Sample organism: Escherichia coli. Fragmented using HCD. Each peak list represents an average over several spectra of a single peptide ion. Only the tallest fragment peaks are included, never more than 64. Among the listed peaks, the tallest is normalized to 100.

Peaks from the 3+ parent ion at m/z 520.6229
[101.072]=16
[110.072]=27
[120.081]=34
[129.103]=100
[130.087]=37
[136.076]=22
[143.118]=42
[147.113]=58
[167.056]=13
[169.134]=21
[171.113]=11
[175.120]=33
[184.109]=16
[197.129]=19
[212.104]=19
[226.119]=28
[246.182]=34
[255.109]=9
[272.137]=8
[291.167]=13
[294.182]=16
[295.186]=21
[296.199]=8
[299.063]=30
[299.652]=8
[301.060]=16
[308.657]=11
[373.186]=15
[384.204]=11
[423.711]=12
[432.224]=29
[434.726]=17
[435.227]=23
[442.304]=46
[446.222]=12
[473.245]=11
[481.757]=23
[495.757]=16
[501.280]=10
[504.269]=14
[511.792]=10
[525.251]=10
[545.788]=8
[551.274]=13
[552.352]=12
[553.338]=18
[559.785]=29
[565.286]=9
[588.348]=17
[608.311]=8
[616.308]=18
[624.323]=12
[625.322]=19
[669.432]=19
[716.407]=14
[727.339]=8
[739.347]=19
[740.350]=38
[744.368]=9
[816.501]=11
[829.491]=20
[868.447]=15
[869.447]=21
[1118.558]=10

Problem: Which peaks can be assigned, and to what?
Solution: 101.07 imm Q, 120.08 imm F, 129.10 y_1-18, 130.09 y_1-17, 147.11 y_1, 246.18 y_2, 255.11 b_2-17, 272.14 b_2, 296.20 PVV internal, 299.65 b_5-18(2+), 308.66 b_5(2+), 373.19 b_3, 442.30 y_4, 446.22 b_7(2+), 495.76 b_8(2+), 501.28 b_4, 551.27 b_9-17(2+), 553.34 y_5-17, 559.79 b_9(2+), 608.31 b_10(2+), 616.31 b_5, 669.43 y_6, 727.34 b_6-17, 744.37 b_6, 816.50 y_7, 1118.56 b_9

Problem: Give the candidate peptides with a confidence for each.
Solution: DRTKDQFVQPVVK, 99%

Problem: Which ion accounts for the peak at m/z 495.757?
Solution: Peak at m/z 495.757, assigned b_8(2+): the first 8 residues (DRTKDQFV), charge 2+.